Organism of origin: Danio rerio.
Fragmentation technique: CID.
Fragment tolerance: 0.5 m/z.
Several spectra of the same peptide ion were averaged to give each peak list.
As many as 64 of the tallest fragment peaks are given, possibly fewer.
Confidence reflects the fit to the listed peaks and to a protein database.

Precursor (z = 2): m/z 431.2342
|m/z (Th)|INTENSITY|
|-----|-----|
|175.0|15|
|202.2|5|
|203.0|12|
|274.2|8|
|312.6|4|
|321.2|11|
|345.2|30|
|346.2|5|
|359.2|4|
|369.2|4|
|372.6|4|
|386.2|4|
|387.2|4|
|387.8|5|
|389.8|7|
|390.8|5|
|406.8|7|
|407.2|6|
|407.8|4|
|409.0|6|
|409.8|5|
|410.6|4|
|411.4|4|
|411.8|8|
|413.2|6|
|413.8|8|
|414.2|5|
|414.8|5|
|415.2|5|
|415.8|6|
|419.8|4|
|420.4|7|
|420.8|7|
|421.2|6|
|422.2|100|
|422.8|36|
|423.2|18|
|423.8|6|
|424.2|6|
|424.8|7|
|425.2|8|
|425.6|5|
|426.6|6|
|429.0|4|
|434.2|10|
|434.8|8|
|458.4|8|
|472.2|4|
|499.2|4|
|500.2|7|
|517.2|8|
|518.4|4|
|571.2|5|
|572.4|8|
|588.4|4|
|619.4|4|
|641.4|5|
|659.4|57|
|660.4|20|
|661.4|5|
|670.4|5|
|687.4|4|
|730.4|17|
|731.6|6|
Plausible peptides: {"MASNLAVR": "99%"}
Modifications: none
Formula: C35H64N12O11S
Calculated mass: 860.4538 Da
Bonds covered: 6 of 7
Stretches of unproven order: N4-L5
Fragment matches: 175.0 (a2+ or y1+), 203.0 (b2+), 274.2 (y2+), 321.2 (y6-H2O++), 345.2 (y3+), 386.2 (b4-H2O+), 422.2 (precursor-H2O++), 499.2 (b5-H2O+), 500.2 (b5-NH3+), 517.2 (b5+), 571.2 (b6-NH3+), 572.4 (y5+), 641.4 (y6-H2O+), 659.4 (y6+), 660.4 (y6+ iso1), 670.4 (b7-NH3+), 687.4 (b7+), 730.4 (y7+), 731.6 (y7+ iso1)